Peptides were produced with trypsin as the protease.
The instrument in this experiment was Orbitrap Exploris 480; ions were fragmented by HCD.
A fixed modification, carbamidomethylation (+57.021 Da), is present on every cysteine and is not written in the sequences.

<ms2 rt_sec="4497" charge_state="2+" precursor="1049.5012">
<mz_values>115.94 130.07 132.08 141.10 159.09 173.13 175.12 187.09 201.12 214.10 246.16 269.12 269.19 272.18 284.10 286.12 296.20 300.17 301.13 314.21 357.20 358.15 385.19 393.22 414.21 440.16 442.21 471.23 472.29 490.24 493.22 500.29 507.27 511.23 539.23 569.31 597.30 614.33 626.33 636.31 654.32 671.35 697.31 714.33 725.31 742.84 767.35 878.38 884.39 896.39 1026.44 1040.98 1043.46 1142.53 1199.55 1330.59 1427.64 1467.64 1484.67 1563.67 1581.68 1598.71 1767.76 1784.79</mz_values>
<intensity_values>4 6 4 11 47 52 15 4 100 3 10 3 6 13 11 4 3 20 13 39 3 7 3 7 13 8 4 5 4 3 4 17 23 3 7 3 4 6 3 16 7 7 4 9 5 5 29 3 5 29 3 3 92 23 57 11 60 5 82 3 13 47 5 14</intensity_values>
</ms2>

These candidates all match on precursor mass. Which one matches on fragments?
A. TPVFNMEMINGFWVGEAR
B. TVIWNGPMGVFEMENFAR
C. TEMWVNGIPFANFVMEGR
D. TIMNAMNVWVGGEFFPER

Answer: B

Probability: 0.99
Matched peaks: {"201.12": "b2", "1043.46": "y8", "1484.67": "y13", "1427.64": "y12", "1199.55": "y10", "173.13": "a2", "1598.71": "y14", "159.09": "immonium W", "314.21": "b3", "767.35": "y6", "896.39": "y7", "507.27": "y4", "1142.53": "y9", "300.17": "internal IW", "500.29": "b4", "636.31": "y5", "175.12": "y1", "1784.79": "y15", "272.18": "internal IW-CO", "414.21": "internal IWN", "301.13": "internal WN", "1581.68": "y14-NH3", "1330.59": "y11", "246.16": "y2", "714.33": "y12²⁺", "358.15": "internal WNG", "671.35": "b6", "654.32": "b6-NH3", "393.22": "y3", "614.33": "b5", "742.84": "y13²⁺", "884.39": "y15-NH3²⁺", "1767.76": "y15-NH3", "1467.64": "y13-NH3", "471.23": "internal IWNG", "472.29": "a4", "286.12": "internal GPM", "597.30": "b5-NH3", "296.20": "b3-H2O", "385.19": "internal PMGV", "1026.44": "y8-NH3", "269.12": "internal NGP", "878.38": "y7-H2O", "490.24": "y4-NH3", "1040.98": "prec-NH3²⁺"}